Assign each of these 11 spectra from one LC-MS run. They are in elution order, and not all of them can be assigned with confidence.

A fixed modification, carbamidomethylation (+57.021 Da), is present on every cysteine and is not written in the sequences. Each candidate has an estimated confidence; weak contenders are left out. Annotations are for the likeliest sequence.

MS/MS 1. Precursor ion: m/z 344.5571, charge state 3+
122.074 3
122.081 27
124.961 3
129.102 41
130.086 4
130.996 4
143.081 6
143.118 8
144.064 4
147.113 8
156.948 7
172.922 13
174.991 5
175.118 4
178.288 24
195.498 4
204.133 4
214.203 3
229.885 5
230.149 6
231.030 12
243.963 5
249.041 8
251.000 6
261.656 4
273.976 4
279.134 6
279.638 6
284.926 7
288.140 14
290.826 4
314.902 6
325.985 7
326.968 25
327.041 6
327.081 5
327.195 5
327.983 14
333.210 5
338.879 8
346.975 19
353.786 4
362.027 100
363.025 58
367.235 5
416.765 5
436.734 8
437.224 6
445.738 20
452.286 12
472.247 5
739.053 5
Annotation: nothing assigned
Peptide call: none found

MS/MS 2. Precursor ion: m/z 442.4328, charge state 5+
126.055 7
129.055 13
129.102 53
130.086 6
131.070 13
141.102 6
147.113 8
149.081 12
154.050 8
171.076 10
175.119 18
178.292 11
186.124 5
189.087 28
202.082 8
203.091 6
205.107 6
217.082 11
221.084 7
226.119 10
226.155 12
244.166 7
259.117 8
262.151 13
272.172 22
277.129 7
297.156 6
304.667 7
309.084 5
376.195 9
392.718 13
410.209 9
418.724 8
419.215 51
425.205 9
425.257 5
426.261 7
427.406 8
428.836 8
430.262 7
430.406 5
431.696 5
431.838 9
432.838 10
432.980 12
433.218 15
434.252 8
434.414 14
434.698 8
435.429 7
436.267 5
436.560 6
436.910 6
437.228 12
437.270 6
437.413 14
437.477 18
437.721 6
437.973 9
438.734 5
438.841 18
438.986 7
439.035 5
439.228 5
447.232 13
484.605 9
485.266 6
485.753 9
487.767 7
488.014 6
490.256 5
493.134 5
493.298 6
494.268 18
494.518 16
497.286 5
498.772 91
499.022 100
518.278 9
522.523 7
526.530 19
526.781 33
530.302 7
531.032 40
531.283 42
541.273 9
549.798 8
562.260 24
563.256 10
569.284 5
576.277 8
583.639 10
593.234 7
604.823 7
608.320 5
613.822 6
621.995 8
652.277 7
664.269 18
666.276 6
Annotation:
y1	147.113
y2	244.166
y7^2+	392.718
y7^3+	262.151
y9^2+	485.753
y10^2+	549.798
y11^2+	613.822
y13^3+	484.605
y14^3+	518.278
b2	217.082
y1-H2O	129.102
y1-NH3	130.086
y2-H2O	226.155
y11-H2O^2+	604.823
a2	189.087
parent-NH3^5+	439.035
Peptide call: SEGRPETPKQKGEGRPETPK (65%); or another sequence or form (35%)

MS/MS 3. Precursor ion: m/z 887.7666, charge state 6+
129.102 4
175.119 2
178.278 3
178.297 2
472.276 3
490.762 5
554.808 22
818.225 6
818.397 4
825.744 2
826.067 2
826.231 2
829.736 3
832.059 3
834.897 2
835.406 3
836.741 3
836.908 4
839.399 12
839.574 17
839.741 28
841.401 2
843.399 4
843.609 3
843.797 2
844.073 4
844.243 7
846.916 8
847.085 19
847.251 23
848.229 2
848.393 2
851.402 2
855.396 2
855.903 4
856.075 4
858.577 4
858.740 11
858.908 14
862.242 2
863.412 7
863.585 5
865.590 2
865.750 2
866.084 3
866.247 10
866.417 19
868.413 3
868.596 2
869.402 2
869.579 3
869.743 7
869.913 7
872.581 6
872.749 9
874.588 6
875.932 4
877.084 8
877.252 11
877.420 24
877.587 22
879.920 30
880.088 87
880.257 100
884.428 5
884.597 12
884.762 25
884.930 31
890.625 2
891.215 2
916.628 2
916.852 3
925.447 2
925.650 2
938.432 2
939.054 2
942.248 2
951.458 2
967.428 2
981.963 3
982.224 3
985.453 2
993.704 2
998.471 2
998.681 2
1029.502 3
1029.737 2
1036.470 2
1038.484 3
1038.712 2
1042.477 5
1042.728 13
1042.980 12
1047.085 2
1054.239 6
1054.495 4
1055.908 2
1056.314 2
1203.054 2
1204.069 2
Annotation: nothing assigned
Peptide call: no peptide assigned

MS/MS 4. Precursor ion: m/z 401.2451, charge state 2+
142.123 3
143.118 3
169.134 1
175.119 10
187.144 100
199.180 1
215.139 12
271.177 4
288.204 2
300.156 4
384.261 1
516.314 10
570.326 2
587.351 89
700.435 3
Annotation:
y1	175.119
y2	288.204
y4	516.314
y5	587.351
y6	700.435
b2	215.139
y2-NH3	271.177
y3-NH3	384.261
y5-NH3	570.326
a2	187.144
internal-IAD	300.156
Peptide call: TIADIIR (90%)

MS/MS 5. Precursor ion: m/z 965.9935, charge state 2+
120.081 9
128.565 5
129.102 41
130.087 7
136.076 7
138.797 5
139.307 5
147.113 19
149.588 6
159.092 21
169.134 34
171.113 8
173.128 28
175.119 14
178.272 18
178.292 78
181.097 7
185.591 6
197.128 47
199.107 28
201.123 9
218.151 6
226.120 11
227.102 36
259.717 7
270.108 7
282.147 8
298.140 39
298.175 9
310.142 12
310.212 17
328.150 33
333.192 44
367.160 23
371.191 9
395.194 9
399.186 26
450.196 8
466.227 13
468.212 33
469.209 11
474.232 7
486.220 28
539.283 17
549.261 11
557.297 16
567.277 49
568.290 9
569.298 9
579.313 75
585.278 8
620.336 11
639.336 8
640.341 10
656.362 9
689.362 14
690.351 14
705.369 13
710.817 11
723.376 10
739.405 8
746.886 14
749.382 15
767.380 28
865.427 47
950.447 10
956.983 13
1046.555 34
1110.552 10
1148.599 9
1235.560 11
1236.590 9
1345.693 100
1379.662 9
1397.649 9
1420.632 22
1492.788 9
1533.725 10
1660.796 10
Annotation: nothing assigned
Peptide call: none found
Part of the spectrum fits: TPEASVPTTPELQPFTSK (2+), giving y1 147.113, b2 199.107, b3 328.150, b4 399.186, b5 486.220, y5 579.313, y9 1046.555, y12 1345.693

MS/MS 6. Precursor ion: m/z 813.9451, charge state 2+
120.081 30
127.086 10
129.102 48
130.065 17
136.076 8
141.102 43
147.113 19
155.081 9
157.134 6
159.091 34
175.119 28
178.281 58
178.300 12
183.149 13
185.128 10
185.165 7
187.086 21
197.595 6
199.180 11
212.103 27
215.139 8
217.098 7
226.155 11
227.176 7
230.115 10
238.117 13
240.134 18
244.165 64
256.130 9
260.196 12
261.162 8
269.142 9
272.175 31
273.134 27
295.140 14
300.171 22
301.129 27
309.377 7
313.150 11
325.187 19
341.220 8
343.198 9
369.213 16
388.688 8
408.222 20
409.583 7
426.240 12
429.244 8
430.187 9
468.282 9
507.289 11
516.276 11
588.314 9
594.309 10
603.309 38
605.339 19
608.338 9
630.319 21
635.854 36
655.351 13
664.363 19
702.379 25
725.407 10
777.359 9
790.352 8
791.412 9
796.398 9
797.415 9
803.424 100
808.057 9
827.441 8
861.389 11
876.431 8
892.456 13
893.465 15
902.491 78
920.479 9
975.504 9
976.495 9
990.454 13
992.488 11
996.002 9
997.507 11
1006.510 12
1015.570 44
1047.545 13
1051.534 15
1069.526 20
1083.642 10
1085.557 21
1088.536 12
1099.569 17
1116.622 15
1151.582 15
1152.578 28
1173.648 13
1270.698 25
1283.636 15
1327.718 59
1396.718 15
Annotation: nothing assigned
Peptide call: unassigned

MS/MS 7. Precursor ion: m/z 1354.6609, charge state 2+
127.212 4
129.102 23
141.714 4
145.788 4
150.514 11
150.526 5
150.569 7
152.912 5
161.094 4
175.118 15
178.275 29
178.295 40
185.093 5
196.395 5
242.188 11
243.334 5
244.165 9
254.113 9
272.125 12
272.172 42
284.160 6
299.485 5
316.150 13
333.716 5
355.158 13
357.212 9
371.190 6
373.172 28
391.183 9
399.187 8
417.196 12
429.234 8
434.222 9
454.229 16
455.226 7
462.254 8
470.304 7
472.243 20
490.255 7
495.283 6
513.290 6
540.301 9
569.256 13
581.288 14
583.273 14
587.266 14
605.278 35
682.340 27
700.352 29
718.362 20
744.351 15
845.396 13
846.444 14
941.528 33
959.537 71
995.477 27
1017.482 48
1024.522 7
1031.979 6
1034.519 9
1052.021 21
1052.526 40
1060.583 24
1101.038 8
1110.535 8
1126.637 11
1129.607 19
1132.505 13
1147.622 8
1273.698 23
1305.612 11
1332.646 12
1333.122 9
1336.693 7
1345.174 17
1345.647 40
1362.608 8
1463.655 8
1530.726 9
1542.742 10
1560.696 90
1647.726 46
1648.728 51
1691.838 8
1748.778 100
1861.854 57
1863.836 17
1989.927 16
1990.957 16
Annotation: nothing assigned
Peptide call: no reliable match

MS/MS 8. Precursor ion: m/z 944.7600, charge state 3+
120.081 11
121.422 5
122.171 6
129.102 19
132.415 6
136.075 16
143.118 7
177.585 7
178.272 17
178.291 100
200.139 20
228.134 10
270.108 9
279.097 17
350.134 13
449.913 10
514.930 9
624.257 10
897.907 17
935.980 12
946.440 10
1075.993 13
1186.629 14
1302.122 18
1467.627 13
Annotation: nothing assigned
Peptide call: unassigned

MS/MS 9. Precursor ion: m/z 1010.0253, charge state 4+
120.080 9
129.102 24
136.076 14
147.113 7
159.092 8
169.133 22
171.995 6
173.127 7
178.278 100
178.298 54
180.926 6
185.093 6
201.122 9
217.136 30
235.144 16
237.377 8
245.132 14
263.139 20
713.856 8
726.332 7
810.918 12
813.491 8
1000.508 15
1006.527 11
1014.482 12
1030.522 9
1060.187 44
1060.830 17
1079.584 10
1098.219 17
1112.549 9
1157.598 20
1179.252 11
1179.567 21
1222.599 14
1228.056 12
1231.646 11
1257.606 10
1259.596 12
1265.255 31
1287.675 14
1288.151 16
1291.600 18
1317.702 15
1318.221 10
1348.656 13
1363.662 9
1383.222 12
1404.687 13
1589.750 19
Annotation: nothing assigned
Peptide call: unknown

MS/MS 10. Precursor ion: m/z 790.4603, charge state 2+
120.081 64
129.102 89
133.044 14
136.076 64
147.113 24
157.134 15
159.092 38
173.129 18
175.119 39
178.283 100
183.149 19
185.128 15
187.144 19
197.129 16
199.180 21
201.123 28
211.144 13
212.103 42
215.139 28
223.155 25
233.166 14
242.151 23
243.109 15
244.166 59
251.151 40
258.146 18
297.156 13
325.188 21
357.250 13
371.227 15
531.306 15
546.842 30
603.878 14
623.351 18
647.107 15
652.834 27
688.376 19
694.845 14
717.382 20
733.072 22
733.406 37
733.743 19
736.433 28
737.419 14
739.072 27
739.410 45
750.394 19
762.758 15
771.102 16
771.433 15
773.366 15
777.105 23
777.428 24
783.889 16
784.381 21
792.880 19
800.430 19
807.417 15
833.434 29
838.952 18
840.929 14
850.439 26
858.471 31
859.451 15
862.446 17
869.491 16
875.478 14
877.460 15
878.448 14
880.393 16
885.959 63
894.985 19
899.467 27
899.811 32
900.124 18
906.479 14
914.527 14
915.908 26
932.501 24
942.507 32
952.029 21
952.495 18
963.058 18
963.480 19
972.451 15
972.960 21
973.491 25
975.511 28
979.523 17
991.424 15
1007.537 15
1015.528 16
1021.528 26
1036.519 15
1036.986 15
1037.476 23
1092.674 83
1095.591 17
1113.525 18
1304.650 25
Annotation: nothing assigned
Peptide call: unidentified

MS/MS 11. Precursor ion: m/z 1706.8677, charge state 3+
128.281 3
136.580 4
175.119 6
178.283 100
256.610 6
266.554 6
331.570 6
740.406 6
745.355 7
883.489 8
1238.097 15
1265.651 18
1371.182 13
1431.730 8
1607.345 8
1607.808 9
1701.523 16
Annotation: nothing assigned
Peptide call: no reliable match

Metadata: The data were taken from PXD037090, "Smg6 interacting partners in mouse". Species of origin: Mus musculus. Recorded for this sample: material: chromatoid body from testis; genotype: control (Smg6 floxed, Ngn3-Cre negative); extract: DDX4 immunoprecipitation (chromatoid body isolation). The protein sample was treated with trypsin for digestion. Run on LTQ Orbitrap Elite, fragmented with HCD.